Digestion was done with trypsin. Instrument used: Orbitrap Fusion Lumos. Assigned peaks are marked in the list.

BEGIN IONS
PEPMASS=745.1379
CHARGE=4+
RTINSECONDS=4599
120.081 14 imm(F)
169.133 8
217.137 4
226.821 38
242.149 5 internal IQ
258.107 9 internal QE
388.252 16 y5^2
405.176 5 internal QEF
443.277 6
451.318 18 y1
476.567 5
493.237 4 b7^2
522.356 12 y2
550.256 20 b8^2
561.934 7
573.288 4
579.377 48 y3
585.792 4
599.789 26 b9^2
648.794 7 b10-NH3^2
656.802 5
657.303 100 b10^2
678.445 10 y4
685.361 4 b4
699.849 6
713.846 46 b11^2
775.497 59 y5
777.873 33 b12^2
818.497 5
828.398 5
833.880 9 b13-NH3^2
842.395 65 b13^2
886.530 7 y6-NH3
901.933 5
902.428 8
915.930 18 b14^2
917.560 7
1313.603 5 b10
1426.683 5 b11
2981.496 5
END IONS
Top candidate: [TMTpro]-GGEHADNNVDIQEFMIQPVGAK[TMTpro]
How sure: very high
Chemical formula: C117[13C]14H207N31[15N]4O41S
Theoretical neutral mass: 2976.5261 Da
Precursor mass error: -1.2 ppm
Intensity explained: 82%
Specificity: one end was not made by the enzyme